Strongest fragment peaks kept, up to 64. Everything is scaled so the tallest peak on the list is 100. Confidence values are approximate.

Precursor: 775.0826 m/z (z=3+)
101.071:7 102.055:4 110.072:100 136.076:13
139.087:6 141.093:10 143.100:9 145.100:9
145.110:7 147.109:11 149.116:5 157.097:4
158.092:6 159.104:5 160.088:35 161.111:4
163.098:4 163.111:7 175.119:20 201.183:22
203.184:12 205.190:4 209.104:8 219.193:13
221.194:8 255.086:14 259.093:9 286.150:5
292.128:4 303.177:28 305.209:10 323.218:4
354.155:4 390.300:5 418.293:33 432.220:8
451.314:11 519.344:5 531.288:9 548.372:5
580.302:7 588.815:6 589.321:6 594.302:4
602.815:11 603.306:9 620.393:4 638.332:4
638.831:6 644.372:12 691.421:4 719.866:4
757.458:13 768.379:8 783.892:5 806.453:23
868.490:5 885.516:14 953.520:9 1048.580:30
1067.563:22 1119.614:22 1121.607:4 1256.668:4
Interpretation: [+304.2054]-ITTADFNHAYQLLVEQR 99%
Precursor mass error: -0.7 ppm; Backbone bonds with an ion: 16 of 16; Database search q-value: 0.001; Neutral mass: 2322.226 Da
Identified fragments: 101.071 -> Imm-Q; 102.055 -> Imm-E; 110.072 -> Imm-H; 136.076 -> Imm-Y; 158.092 -> y1-NH3; 175.119 -> y1; 209.104 -> int. HA; 286.150 -> y2-NH3; 292.128 -> int. YQ; 303.177 -> y2; 305.209 -> whole tag; 390.300 -> a1; 418.293 -> b1; 432.220 -> y3; 519.344 -> b2; 531.288 -> y4; 594.302 -> b8-NH3++; 602.815 -> b8++; 620.393 -> b3; 638.332 -> b9++; 638.831 -> b9++ 13C; 644.372 -> y5; 691.421 -> b4; 719.866 -> b10++; 757.458 -> y6; 783.892 -> b11++; 806.453 -> b5; 868.490 -> y7-NH3; 885.516 -> y7; 953.520 -> b6; 1048.580 -> y8; 1067.563 -> b7; 1119.614 -> y9; 1256.668 -> y10

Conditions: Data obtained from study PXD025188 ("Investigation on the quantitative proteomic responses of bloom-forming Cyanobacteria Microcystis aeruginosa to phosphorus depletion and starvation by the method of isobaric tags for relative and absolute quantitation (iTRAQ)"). Sample from Microcystis aeruginosa. Conditions of this sample: strain: FACHB-905; material: cells; medium: BG-11 with varied phosphorus; time: 7 days; mixed conditions: phosphorus 5.4 mg/L (2 replicates), 0.054 mg/L (3 replicates), 0 mg/L (3 replicates); fraction: SCX fraction 10. Proteins were subjected to digestion with trypsin. Acquisition details: instrument Q Exactive HF, fragmentation HCD.